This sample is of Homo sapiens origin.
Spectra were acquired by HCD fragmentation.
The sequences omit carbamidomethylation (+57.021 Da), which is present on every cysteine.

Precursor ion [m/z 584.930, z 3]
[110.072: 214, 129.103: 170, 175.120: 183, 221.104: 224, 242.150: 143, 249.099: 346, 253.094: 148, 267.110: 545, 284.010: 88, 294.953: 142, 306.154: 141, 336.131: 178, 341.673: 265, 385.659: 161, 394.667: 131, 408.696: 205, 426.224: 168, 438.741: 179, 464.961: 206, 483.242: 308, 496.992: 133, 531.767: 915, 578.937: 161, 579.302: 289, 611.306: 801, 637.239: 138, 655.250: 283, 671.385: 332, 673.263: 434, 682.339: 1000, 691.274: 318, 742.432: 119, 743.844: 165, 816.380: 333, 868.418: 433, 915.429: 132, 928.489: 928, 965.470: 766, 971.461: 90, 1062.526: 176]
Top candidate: Q(deam)HSYSSPPWAGQHNR
Certainty: very likely, 90%
Molecular formula: C76H105N25O24
Share of listed intensity explained: 65%
Cleavages seen: 8 of 14
From protein: Transcription factor Dp family member 3 (TFDP3, Q5H9I0)
Protein positions: 88-102
Order taken from the database: Q1-H2, S3-S6, G11-Q12, H13-N14
Fragment ions: 682.339 y6 | 531.767 y9(2+) | 611.306 y5 | 965.470 y8 | 267.110 b2 | 673.263 b6-H2O | 868.418 y7 | 249.099 b2-H2O | 691.274 b6 | 483.242 y8(2+) | 341.673 y6(2+) | 110.072 imm H | 175.120 y1 | 336.131 b3-H2O | 1062.526 y9 | 426.224 y3 | 743.844 y13(2+) | 385.659 b7-H2O(2+) | 578.937 prec-H2O(3+) | 306.154 y5(2+) | 394.667 b7(2+)